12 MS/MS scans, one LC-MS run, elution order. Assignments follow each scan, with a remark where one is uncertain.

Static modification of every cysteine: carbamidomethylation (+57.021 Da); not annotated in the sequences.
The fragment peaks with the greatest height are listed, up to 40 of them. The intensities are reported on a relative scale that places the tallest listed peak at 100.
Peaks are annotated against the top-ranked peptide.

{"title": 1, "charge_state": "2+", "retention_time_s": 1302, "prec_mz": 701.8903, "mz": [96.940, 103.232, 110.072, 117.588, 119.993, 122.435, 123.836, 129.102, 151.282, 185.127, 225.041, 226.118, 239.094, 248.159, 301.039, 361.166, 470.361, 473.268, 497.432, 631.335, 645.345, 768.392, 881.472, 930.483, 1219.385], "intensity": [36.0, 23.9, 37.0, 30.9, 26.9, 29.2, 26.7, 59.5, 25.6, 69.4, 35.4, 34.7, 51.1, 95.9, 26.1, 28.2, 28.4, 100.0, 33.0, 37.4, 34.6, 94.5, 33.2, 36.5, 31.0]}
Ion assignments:
248.159 → y_2 +TK
473.268 → y_4 +PQ
631.335 → y_6 +AS
768.392 → y_7 +H
881.472 → y_8 +L
645.345 → y_12(2+)
185.127 → b_2 +LA
129.102 → y_1-18
226.118 → int PQ
110.072 → immonium H
Proposed peptide: LALSHLHASPQTK
Conf.: very high, 99%
Measured neutral mass: 1401.766 Da; Residues whose order the peaks leave open: L3-H5, A8-S9, P10-Q11, T12-K13

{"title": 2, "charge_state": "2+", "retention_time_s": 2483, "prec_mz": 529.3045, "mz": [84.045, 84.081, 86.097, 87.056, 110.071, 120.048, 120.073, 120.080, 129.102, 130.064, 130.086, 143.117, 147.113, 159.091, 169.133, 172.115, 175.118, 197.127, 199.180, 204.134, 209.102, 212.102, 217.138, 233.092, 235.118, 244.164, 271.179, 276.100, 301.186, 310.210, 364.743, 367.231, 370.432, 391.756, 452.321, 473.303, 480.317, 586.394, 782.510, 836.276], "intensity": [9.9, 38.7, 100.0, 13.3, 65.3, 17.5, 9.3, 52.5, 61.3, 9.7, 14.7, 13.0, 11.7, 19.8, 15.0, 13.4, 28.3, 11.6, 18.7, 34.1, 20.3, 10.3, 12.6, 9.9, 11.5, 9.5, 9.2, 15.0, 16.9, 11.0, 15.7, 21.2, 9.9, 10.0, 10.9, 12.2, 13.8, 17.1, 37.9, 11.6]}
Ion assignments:
147.113 → y_1 +K
204.134 → y_2 +G
473.303 → y_5 +GIV
586.394 → y_6 +L
782.510 → y_8 +PV
391.756 → y_8(2+)
276.100 → b_3 +AGM[Oxidation]
129.102 → y_1-18
130.086 → y_1-17
212.102 → b_3-64
310.210 → int PVL
367.231 → int PVLG
480.317 → int PVLGI
84.081 → immonium K-17
86.097 → immonium L/I
Proposed peptide: AGM[Oxidation]PVLGIVGK
Conf.: very high, 99%
Measured neutral mass: 1056.594 Da; Residues whose order the peaks leave open: A1-M3, P4-V5, G7-V9

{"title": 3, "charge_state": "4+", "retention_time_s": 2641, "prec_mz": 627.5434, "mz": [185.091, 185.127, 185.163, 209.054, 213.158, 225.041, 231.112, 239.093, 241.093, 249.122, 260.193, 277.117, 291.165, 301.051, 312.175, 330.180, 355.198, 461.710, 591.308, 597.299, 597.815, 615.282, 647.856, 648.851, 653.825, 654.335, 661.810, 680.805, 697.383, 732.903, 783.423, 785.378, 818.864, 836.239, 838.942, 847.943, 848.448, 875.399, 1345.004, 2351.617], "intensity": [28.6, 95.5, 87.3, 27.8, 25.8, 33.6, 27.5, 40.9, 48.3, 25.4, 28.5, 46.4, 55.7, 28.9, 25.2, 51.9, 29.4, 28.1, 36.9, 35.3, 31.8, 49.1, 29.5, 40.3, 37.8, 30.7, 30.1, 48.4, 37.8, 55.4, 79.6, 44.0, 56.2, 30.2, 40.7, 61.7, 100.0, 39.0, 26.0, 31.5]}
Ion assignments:
291.165 → y_3 +SGK
591.308 → y_6 +GKD
785.378 → y_8 +GH
615.282 → y_12(2+)
680.805 → y_13(2+) +M
818.864 → y_15(2+) +FE
875.399 → y_16(2+) +I
213.158 → b_2 +LV
185.163 → a_2
Proposed peptide: LVDSNTQIFEMYGSHGHGKDSGK
Conf.: high, 90%
Measured neutral mass: 2506.144 Da; Residues whose order the peaks leave open: L1-V2, D3-Q7, F9-E10, Y12-H15, G16-H17, G18-D20, S21-K23

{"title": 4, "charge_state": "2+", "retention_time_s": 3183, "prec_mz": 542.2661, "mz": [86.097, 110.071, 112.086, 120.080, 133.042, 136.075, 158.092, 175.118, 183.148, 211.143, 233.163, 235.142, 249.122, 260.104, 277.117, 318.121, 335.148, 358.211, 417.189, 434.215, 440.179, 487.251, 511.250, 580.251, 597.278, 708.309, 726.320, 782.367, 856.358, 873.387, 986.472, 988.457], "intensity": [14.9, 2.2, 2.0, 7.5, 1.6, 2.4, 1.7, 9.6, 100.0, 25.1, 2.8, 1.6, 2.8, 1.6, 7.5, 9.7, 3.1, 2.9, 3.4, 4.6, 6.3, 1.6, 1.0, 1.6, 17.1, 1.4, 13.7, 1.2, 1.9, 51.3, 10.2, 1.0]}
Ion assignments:
175.118 → y_1 +R
335.148 → y_2 +C
434.215 → y_3 +V
597.278 → y_4 +Y
726.320 → y_5 +E
873.387 → y_6 +F
986.472 → y_7 +I
211.143 → b_2 +PI
358.211 → b_3 +F
487.251 → b_4 +E
158.092 → y_1-17
318.121 → y_2-17
417.189 → y_3-17
580.251 → y_4-17
708.309 → y_5-18
856.358 → y_6-17
183.148 → a_2
249.122 → int FE-28
260.104 → int VC
277.117 → int FE
440.179 → int FEY
86.097 → immonium L/I
112.086 → immonium R-17
120.080 → immonium F
133.042 → immonium C(cam)
136.075 → immonium Y
Proposed peptide: PIFEYVCR
Conf.: very high, 99%
Measured neutral mass: 1082.518 Da; Residues whose order the peaks leave open: none

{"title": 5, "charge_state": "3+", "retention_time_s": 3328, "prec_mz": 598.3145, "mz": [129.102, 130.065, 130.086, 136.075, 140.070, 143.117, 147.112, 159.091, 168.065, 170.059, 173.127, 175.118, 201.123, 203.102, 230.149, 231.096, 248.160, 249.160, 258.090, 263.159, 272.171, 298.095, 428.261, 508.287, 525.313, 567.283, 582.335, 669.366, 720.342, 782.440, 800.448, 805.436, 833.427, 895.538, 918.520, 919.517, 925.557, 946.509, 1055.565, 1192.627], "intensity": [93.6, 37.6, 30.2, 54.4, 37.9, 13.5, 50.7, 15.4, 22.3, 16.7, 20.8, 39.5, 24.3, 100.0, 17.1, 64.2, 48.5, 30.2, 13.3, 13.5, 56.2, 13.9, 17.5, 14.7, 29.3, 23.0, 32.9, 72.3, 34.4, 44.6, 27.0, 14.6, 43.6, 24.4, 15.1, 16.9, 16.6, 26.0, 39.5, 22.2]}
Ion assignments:
175.118 → y_1 +R
428.261 → y_4 +PGV
525.313 → y_5 +P
263.159 → y_5(2+)
582.335 → y_6 +G
669.366 → y_7 +S
895.538 → y_9 +LL
1055.565 → y_10 +C
1192.627 → y_11 +H
231.096 → b_2 +TE
508.287 → y_5-17
203.102 → a_2
Proposed peptide: TETVAVHCLLSGPPGVR
Conf.: very high, 99%
Measured neutral mass: 1791.922 Da; Residues whose order the peaks leave open: T1-E2, T3-V6, P14-V16

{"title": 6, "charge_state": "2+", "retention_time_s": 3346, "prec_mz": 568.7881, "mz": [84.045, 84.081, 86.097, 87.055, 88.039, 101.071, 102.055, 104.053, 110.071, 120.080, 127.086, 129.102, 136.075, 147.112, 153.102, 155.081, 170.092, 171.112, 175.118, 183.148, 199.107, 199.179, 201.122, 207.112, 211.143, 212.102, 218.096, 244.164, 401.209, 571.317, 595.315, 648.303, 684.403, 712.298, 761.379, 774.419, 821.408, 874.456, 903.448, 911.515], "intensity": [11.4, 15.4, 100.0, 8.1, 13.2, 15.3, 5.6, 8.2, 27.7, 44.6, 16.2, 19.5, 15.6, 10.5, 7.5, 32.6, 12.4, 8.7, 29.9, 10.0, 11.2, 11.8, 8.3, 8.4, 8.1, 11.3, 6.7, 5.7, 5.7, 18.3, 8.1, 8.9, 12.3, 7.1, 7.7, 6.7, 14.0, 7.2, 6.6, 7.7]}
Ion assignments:
175.118 → y_1 +R
712.298 → y_6
199.107 → b_2 +TP
171.112 → a_2
86.097 → immonium L/I
88.039 → immonium D
104.053 → immonium M
120.080 → immonium F
Proposed peptide: TPLLGDFM[Oxidation]AR
Conf.: high, 90%
Measured neutral mass: 1135.562 Da; Residues whose order the peaks leave open: T1-P2, G5-A9

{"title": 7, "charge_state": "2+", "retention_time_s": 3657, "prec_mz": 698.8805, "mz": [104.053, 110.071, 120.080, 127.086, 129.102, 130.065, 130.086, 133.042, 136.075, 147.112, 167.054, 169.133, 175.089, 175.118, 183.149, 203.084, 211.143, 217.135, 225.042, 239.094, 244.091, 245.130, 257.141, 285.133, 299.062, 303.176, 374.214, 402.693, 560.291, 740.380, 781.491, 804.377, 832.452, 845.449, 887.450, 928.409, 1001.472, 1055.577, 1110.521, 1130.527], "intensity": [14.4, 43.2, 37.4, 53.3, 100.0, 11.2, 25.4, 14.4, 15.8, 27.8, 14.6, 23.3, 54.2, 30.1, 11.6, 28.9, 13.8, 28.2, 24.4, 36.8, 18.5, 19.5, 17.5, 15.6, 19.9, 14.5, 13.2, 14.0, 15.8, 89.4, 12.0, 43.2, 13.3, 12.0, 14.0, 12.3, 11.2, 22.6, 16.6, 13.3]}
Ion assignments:
147.112 → y_1 +K
781.491 → y_7
129.102 → y_1-18
130.086 → y_1-17
110.071 → immonium H
133.042 → immonium C(cam)
Proposed peptide: DGLCAVHILATVK
Conf.: low, 60%
Measured neutral mass: 1395.746 Da
Apparently also in the isolation window: AMENFPM[Oxidation]WAGAR, 2+, precursor 698.81. Ions: y_1 175.118, b_2 203.084, y_3 303.176, y_4 374.214, y_5 560.291, y_7 804.377

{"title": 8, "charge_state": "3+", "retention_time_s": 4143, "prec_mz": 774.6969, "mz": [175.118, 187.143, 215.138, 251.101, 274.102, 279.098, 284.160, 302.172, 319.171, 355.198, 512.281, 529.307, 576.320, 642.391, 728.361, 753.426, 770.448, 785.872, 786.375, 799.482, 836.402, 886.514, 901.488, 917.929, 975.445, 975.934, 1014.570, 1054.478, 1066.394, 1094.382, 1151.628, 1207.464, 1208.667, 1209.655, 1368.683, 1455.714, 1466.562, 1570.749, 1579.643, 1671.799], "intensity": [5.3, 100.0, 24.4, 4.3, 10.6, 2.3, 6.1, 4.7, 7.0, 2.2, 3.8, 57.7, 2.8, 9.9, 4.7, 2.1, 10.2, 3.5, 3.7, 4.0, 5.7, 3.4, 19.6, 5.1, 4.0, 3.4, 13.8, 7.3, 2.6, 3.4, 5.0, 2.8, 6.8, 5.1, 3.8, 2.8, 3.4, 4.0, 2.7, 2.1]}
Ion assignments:
175.118 → y_1 +R
319.171 → y_3 +GS
529.307 → y_5 +PI
642.391 → y_6 +I
770.448 → y_7 +Q
901.488 → y_8 +M
1014.570 → y_9 +L
1151.628 → y_10 +H
576.320 → y_10(2+)
1368.683 → y_12 +CG
1455.714 → y_13 +S
728.361 → y_13(2+)
1570.749 → y_14 +D
785.872 → y_14(2+)
1671.799 → y_15 +T
836.402 → y_15(2+)
917.929 → y_16(2+) +Y
975.445 → y_17(2+) +D
1054.478 → y_19(2+) +SA
215.138 → b_2 +TL
302.172 → b_3 +S
512.281 → y_5-17
753.426 → y_7-17
284.160 → b_3-18
355.198 → b_4-18
187.143 → a_2
251.101 → int DY-28
274.102 → int SAD
279.098 → int DY
786.375 → y_14(2+) M+1
Proposed peptide: TLSADYTDSCGHLMQIPIGSR
Conf.: very high, 99%
Measured neutral mass: 2321.069 Da; Residues whose order the peaks leave open: T1-L2, C10-G11, P17-I18, G19-S20

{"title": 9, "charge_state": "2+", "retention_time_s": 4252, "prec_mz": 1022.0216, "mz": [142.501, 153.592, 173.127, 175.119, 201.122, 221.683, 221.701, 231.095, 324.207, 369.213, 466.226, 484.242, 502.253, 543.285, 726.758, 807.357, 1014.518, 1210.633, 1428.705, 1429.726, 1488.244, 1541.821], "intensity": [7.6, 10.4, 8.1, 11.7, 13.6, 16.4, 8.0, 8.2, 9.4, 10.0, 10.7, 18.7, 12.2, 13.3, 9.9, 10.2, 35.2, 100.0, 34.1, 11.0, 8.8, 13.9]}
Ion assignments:
175.119 → y_1 +R
543.285 → y_5
1014.518 → y_10
1210.633 → y_12 +PV
1428.705 → y_14 +SM
1541.821 → y_15 +L
201.122 → b_2 +TV
502.253 → b_5 +ETA
484.242 → b_5-18
173.127 → a_2
231.095 → int ET
Proposed peptide: TVETALSMPVPSVSTPAEAR
Conf.: high, 90%
Measured neutral mass: 2042.029 Da; Residues whose order the peaks leave open: T1-V2, E3-A5, S7-M8, P9-V10, P11-T15, P16-A19

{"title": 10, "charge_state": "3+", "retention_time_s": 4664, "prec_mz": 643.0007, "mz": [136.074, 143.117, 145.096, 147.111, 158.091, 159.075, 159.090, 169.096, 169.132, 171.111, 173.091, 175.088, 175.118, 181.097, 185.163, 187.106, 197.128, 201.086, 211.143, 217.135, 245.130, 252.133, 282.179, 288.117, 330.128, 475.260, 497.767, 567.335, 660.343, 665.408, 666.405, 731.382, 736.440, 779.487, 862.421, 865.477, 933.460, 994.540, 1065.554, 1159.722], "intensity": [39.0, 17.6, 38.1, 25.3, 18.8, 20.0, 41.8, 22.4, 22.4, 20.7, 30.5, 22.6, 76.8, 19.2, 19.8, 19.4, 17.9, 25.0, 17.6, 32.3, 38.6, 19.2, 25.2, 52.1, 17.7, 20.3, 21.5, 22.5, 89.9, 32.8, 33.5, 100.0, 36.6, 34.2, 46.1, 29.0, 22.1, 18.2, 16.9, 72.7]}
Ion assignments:
175.118 → y_1 +R
660.343 → y_5
731.382 → y_6 +A
862.421 → y_7 +M
933.460 → y_8 +A
665.408 → b_6
736.440 → b_7 +A
865.477 → b_8 +E
994.540 → b_9 +E
497.767 → b_9(2+)
1065.554 → b_10 +A
158.091 → y_1-17
169.096 → int AP
173.091 → int AE-28
201.086 → int AE
211.143 → int PL
282.179 → int APL
330.128 → int AEE
159.090 → immonium W
Proposed peptide: LNRAPLAEEAMAGWLER
Conf.: high, 90%
Measured neutral mass: 1925.980 Da; Residues whose order the peaks leave open: L1-L6, G13-E16

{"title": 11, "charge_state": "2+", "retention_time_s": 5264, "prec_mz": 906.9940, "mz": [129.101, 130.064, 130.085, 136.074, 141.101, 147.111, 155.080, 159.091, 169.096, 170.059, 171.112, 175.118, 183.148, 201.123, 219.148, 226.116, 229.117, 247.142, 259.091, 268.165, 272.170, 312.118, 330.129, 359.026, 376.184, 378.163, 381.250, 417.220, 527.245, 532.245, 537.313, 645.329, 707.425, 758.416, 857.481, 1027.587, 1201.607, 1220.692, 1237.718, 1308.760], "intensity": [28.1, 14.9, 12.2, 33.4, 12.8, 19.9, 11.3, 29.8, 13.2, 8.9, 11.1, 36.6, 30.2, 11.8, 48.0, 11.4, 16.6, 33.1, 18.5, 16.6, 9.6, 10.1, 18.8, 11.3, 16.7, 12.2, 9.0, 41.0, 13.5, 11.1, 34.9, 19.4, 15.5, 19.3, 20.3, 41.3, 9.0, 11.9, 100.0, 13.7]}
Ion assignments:
175.118 → y_1 +R
417.220 → y_3 +NQ
532.245 → y_4 +D
645.329 → y_5 +L
758.416 → y_6 +I
857.481 → y_7 +V
1027.587 → y_9 +GL
1237.718 → y_11 +PI
1308.760 → y_12 +A
247.142 → b_2 +FV
376.184 → b_3 +E
1220.692 → y_11-17
219.148 → a_2
141.101 → int AP-28
169.096 → int AP
171.112 → int IG
201.123 → int VE-28
229.117 → int VE
259.091 → int EE
268.165 → int PIG
312.118 → int EEA-18
330.129 → int EEA
381.250 → int PIGL
Proposed peptide: FVEEAPIGLVILDNQR
Conf.: very high, 99%
Measured neutral mass: 1811.973 Da; Residues whose order the peaks leave open: F1-V2, P6-I7, G8-L9, N14-Q15

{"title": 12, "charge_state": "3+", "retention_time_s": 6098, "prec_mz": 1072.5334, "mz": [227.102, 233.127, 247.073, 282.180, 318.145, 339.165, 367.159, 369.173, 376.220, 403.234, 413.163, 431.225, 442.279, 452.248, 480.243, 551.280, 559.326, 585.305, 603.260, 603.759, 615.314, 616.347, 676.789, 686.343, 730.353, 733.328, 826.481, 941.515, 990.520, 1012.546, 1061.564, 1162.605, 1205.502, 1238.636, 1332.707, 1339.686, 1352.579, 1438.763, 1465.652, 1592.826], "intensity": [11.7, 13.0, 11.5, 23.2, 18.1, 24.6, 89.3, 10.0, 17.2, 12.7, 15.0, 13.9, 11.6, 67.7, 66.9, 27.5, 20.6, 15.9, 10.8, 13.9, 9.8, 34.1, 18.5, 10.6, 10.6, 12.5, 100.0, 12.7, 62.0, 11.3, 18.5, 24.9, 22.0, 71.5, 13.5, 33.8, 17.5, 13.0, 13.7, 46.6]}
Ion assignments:
559.326 → y_5
616.347 → y_6 +G
826.481 → y_8 +PL
941.515 → y_9 +D
1012.546 → y_10 +A
1238.636 → y_12 +PE
1339.686 → y_13 +T
1438.763 → y_14 +V
247.073 → b_2 +DM
730.353 → b_7
1205.502 → b_12
603.260 → b_12(2+)
1352.579 → b_13 +F
676.789 → b_13(2+)
1465.652 → b_14 +L
733.328 → b_14(2+)
413.163 → int PEAD
603.759 → b_12(2+) M+1
Proposed peptide: DMAGNKLDGSTDFLIGAAVTPEADPLGPMLAK
Conf.: high, 90%
Measured neutral mass: 3214.578 Da; Residues whose order the peaks leave open: D1-M2, A3-L7, D8-D12, I15-A18, P21-E22, P25-L26, P28-K32

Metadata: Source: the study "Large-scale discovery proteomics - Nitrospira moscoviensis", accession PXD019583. Sample: Nitrospira moscoviensis. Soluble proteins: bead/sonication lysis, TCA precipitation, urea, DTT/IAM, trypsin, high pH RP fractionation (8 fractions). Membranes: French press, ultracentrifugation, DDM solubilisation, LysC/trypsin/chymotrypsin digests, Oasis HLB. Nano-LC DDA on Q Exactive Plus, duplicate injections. Sample details: run type: fraction series; strain: M-1; genome: NZ_CP011801.1; material: cells; medium: NOB mineral salts medium with nitrite; setting: membrane bioreactor, steady state; extract: soluble protein fraction, high pH reversed-phase fractionated; fraction: high pH fraction 6. The sample was digested using trypsin.